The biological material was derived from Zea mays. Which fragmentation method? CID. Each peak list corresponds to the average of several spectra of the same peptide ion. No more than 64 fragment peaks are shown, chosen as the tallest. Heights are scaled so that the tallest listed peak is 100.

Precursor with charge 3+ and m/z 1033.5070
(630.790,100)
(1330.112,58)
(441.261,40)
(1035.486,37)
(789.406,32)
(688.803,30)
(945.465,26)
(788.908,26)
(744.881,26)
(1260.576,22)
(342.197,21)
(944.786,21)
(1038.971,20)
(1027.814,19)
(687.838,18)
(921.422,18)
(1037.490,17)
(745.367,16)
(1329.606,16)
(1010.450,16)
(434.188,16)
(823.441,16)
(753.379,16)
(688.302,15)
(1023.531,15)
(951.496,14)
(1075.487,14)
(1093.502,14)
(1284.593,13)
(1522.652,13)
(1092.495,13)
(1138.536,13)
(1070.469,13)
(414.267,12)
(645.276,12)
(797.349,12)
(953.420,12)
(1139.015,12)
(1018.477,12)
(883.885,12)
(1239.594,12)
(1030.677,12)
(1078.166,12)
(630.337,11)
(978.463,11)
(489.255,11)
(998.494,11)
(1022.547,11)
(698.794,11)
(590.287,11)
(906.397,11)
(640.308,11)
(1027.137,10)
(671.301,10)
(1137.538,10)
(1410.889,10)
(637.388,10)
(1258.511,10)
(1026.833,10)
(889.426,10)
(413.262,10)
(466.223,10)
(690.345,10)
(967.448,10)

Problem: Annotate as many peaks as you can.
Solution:
| m/z | ion |
|---|---|
| 342.197 | b3 |
| 434.188 | y4 |
| 441.261 | b4 |
| 590.287 | y6 |
| 630.790 | y14^2 |
| 637.388 | b6 |
| 688.302 | y15^2 |
| 797.349 | y17^2 |
| 823.441 | b8 |
| 921.422 | y9 |
| 951.496 | b10 |
| 953.420 | y20-NH3^2 |
| 978.463 | y10 |
| 1010.450 | y21^2 |
| 1018.477 | y11-NH3 |
| 1022.547 | b11 |
| 1027.814 | prec-NH3^3 |
| 1035.486 | y11 |
| 1038.971 | y22^2 |
| 1075.487 | y12-NH3 |
| 1092.495 | y12 |
| 1093.502 | y12 M+1 |
| 1138.536 | y25^2 |
| 1260.576 | y14 |
| 1329.606 | y29^2 |
| 1522.652 | y16 |

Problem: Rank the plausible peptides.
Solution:
- VELVPVDAGAAGPESLAFDPAGGGPYAGVSDGR (99%)

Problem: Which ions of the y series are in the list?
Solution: y4, y6, y9, y10, y11, y12, y14, y15, y16, y17, y21, y22, y25 and y29.